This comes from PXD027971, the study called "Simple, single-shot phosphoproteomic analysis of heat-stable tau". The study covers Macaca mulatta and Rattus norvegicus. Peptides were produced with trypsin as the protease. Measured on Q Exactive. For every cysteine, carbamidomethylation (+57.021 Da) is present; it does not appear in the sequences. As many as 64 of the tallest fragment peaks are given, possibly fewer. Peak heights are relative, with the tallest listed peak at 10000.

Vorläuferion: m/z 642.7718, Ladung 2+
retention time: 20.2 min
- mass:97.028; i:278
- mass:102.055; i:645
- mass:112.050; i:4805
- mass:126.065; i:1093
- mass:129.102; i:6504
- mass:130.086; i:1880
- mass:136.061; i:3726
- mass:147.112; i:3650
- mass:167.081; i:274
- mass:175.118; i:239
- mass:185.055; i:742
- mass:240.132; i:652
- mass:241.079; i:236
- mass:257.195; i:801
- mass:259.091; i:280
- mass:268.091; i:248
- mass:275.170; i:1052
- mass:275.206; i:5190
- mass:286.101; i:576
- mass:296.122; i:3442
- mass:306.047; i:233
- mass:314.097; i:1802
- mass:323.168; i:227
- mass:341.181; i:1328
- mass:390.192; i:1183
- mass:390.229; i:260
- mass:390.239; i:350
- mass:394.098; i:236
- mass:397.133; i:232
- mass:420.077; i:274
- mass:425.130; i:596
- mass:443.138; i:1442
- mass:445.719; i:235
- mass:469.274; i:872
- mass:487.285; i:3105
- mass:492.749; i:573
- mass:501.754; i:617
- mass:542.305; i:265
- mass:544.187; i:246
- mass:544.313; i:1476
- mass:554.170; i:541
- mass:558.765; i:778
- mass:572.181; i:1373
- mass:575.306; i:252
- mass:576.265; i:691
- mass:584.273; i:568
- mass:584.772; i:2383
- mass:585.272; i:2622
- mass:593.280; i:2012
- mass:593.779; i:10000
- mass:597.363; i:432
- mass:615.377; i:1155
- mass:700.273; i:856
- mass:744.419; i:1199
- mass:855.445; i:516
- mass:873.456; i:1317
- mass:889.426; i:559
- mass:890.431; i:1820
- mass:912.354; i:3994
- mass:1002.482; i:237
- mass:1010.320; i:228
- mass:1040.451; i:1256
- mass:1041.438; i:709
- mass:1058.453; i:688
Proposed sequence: S[Phospho]DEEEKPDKK, probability 99%
Molecular formula: C49H82N13O25P | Calculated mass: 1283.5282 Da | Precursor error: +0.6 ppm | Intensity explained: 59% | Bond coverage: 8 of 9 | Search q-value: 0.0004 | Precursor neutral mass: 1283.529 Da | Stretches of unproven order: S1-D2
What each peak is: y1 147.11, y2 275.21, y3 390.23, y4 487.29, y5 615.38, y6 744.42, y7 873.46, y8 2+ 501.75, b8 1010.32, y1-H2O 129.10, y1-NH3 130.09, y2-H2O 257.20, y4-H2O 469.27, y5-H2O 597.36, y7-H2O 855.45, y8-H2O 2+ 492.75, b2-H3PO4 185.06, b3-H3PO4 314.10, b4-H3PO4 443.14, b5-H3PO4 572.18, b6-H3PO4 700.27, b8-H3PO4 912.35, b9-H3PO4 1040.45, precursor-H3PO4 2+ 593.78, EE-H2O internal 241.08, EE internal 259.09, KPD internal 341.18, imm(E) 102.06